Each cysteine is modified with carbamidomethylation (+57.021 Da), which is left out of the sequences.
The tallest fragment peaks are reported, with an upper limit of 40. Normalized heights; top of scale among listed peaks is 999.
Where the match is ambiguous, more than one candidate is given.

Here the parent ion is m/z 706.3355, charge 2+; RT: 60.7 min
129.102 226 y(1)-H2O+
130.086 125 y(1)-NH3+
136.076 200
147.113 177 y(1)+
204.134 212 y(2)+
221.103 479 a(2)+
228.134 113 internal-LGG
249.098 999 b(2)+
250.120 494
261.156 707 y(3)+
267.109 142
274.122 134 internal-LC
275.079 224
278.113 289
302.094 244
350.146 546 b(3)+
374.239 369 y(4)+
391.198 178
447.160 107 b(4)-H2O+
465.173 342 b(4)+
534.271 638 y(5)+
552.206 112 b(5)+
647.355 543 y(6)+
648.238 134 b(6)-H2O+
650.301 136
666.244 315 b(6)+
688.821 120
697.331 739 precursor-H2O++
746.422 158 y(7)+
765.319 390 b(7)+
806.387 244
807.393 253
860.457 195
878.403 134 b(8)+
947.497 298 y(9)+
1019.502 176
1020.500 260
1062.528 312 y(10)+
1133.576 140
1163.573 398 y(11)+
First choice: (pyro)-QHTDSNVLCLGGK 99%
Modifications: cyclisation to pyroglutamate on the N-terminus
Theoretical neutral mass: 1410.6562 Da
From protein: Ribose-5-phosphate isomerase (BSQ49_05320, A0A3S6QTN1)
Protein positions: 97-109
Organism: Liquorilactobacillus hordei
Precursor neutral mass: 1410.656 Da

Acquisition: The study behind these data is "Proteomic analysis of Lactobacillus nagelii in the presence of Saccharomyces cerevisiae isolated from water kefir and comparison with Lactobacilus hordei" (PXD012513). Sample conditions: organism: Liquorilactobacillus hordei; strain: TMW 1.1822; material: whole culture cells; treatment: none (single culture); time: 10 hour; medium: water kefir medium. For digestion, trypsin was used. Which instrument and fragmentation? Q Exactive HF and HCD.